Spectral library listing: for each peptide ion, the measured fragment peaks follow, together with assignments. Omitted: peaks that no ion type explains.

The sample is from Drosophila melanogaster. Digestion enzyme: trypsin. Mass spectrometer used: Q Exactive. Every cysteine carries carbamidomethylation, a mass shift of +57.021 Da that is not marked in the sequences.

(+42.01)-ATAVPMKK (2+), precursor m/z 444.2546
70.066 115 P immonium
72.081 178 V immonium
74.061 392 T immonium
84.081 145 K-NH3 immonium
86.060 106 a1
114.055 143 b1
129.102 358 y1-H2O
130.086 71 y1-NH3
145.097 119 internal-TA-CO
147.113 166 y1
155.082 56 internal-TA-H2O
173.092 254 internal-TA
197.092 226 b2-H2O
201.106 54 internal-PM-CO
215.103 216 b2
229.099 115 internal-PM
268.129 522 b3-H2O
272.161 75 internal-TAV
275.208 176 y2
286.140 413 b3
357.195 240 internal-PMK
367.198 48 b4-H2O
387.729 90 y7++
435.248 99 parent-H2O++
503.301 1000 y4
602.368 278 y5
673.406 171 y6
774.458 59 y7
How sure: confident, 99%

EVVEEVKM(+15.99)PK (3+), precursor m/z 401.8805
84.045 381 E-H2O immonium
84.081 598 K-NH3 immonium
102.055 255 a1
104.053 436 M immonium
129.102 1000 y1-H2O
130.086 241 y1-NH3
147.113 415 y1
201.124 924 a2
211.108 189 b2-H2O
229.118 473 b2
244.166 234 y2
309.685 165 y5++
358.160 157 internal-VEE
365.201 336 y6-H2O++
429.723 989 y7-H2O++
438.728 453 y7++
456.264 188 y8-CH4SO++
488.261 624 y8++
618.363 206 y5
747.408 337 y6
876.445 183 y7
How sure: confident, 99%